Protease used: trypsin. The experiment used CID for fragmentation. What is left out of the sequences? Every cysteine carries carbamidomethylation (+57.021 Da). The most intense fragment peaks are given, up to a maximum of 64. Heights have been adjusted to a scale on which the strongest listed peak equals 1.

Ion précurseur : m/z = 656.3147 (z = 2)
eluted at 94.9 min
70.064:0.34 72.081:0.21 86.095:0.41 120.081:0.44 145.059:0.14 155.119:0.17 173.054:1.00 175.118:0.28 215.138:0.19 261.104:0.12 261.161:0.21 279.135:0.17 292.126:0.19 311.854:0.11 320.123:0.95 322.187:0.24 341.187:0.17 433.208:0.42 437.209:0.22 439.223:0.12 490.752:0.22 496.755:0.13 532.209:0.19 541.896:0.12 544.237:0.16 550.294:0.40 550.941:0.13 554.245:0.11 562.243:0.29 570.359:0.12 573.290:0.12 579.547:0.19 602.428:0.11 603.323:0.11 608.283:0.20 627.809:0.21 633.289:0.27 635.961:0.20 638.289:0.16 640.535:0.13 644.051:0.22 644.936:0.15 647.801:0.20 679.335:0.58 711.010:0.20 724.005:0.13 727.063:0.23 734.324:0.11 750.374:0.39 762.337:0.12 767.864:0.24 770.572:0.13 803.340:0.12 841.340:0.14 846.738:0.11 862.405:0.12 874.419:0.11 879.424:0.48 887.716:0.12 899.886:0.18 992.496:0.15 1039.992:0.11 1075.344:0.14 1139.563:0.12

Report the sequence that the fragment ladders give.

Charge 2+ and m/z 656.3147 put the neutral mass of the precursor at 1310.615 Da.

y ladder, starting at 19.018 for water plus a proton, read from the C-terminus:
y1 175.118: +156.100 = R
y2 322.187: +147.069 = F
y3 437.209: +115.022 = D
y4 550.294: +113.085 = L/I
y5 679.335: +129.041 = E
y6 750.374: +71.039 = A
y7 879.424: +129.050 = E
y8 992.496: +113.072 = L/I
y9 1139.563: +147.067 = F
The gap from the last y ion to the whole peptide (MH+) is 172.06, which corresponds to maybe D + G; order not shown

b series, read from the N-terminus, beginning at a proton (1.007):
b(n) 173.054: +172.047 = maybe D + G; order not shown
b(n) 320.123: +147.069 = F
b(n) 433.208: +113.085 = L/I
b(n) 562.243: +129.035 = E
b(n) 633.289: +71.046 = A
b(n) 762.337: +129.048 = E

Result: {172.047}FLEAELDFR, incomplete where a mass is shown. Any L could be I.

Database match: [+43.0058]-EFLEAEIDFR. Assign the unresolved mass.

[+43.0058]-E accounts for the 172.047 gap (calc. 172.048).
Calculated mass 1310.614 Da; observed 1310.615 Da.

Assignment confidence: 0.90
Peak labels: 173.05 = b(1); 320.12 = b(2); 679.34 = y(5); 879.42 = y(7); 120.08 = Imm-F; 433.21 = b(3); 86.10 = Imm-L/I; 550.29 = y(4); 750.37 = y(6); 562.24 = b(4); 175.12 = y(1); 633.29 = b(5); 322.19 = y(2); 437.21 = y(3); 261.16 = int. FL; 647.80 = precursor-17^2; 292.13 = a(2); 544.24 = b(4)-18; 992.50 = y(8); 145.06 = a(1); 496.76 = y(8)^2; 762.34 = b(6); 1139.56 = y(9); 862.41 = y(7)-17